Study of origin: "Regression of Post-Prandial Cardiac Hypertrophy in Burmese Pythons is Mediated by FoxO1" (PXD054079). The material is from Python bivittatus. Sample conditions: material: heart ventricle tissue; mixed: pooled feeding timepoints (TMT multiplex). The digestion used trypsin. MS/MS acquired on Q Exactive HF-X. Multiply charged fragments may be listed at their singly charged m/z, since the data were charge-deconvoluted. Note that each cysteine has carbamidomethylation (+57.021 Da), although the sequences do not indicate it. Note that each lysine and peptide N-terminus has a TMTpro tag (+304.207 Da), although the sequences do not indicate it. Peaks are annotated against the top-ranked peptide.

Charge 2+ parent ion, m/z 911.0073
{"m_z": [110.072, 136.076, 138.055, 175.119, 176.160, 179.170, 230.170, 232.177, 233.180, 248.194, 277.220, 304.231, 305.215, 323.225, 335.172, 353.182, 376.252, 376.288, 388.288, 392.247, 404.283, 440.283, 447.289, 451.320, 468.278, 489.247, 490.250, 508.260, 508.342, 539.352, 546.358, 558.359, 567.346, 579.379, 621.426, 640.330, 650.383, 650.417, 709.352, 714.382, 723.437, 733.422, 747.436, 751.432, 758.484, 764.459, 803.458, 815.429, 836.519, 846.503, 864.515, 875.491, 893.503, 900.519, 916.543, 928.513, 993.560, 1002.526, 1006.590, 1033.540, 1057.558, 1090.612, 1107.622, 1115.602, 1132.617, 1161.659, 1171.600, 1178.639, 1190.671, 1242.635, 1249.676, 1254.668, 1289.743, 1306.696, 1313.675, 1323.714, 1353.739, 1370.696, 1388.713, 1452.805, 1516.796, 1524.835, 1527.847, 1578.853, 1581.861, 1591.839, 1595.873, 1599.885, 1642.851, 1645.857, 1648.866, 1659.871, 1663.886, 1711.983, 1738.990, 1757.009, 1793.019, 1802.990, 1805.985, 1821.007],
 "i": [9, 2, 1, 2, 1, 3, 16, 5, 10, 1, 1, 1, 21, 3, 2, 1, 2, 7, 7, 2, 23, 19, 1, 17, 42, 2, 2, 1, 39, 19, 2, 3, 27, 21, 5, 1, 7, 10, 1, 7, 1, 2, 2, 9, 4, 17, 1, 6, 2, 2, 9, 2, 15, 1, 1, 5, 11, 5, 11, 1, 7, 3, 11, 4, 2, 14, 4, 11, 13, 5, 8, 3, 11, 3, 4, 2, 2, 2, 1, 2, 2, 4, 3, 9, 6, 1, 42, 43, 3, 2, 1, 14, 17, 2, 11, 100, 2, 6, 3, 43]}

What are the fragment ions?
y1 = 451.320, y2 = 508.342, y3 = 579.379, y4 = 650.417, y5 = 764.459, y6 = 893.503, y7 = 1006.590, y9 = 1254.668, y10 = 1353.739, b1 = 468.278, b2 = 567.346, b3 = 714.382, b4 = 815.429, b5 = 928.513, b6 = 1057.558, b7 = 1171.600, b8 = 1242.635, b9 = 1313.675, b10 = 1370.696, y5-NH3 = 747.436, y6-H2O = 875.491, y8-NH3 = 1090.612, y9-CH4SO = 1190.671, y10-CH4SO = 1289.743, b3-CH4SO = 650.383, b4-CH4SO = 751.432, b5-CH4SO = 864.515, b6-CH4SO = 993.560, b8-CH4SO = 1178.639, b9-CH4SO = 1249.676, b10-CH4SO = 1306.696, a1 = 440.283, a2 = 539.352, a5 = 900.519, p = 1821.007, immonium Y = 136.076, whole tag = 305.215

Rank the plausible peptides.
YVM[+15.9949]TLENAAGK (confident, 99%)